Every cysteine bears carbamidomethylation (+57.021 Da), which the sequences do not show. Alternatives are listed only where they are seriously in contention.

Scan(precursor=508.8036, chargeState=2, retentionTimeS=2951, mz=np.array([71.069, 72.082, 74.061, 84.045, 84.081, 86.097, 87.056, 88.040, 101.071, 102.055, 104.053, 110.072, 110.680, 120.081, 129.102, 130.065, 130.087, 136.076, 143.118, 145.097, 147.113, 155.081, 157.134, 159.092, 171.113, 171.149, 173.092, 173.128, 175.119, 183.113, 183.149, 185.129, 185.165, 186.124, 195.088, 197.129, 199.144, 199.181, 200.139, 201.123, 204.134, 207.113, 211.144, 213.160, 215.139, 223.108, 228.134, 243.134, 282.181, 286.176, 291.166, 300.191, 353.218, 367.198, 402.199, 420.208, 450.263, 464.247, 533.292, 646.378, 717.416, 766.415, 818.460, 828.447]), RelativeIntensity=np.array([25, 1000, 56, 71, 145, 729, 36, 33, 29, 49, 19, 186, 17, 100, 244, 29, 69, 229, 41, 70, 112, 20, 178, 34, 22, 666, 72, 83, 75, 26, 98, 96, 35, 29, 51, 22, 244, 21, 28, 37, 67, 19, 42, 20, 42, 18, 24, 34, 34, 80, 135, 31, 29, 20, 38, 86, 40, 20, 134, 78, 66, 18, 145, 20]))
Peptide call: VVTAILESGK (0.99)
Mods: none; Theoretical neutral mass: 1015.5914 Da; Mass error: +1.3 ppm; Bonds covered: 8 of 9; Protein: LanC-like protein 2 (lancl2, A0A8P4G4L8); Protein positions: 262-271; Species: Dicentrarchus labrax; Neutral mass: 1015.593 Da; Stretches of unproven order: none
Peak identities:
ion	m/z
immonium V	72.082
immonium L/I	86.097
a2	171.149
b2	199.144
y1-H2O	129.102
int. AI-CO	157.134
immonium K-NH3	84.081
y8	818.460
y3	291.166
y5	533.292
y1	147.113
int. AI	185.129
y4	420.208
int. VT-CO	173.128
int. TAI	286.176
y6	646.378
int. TA	173.092
immonium E-H2O	84.045
int. TA-CO	145.097
y1-NH3	130.087
y2	204.134
y7	717.416
immonium T	74.061
immonium E	102.055
int. LE-CO	215.139
y9-H2O(2+)	450.263
y4-H2O	402.199
int. VT	201.123
b3-H2O	282.181
int. LE	243.134
b3	300.191
y2-H2O	186.124
b4-H2O	353.218
int. VT-H2O	183.113
int. TA-H2O	155.081

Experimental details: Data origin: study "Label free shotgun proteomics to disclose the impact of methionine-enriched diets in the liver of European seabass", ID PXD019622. Organism of origin: Dicentrarchus labrax. Protein digestion was performed with trypsin. MS used: Q Exactive.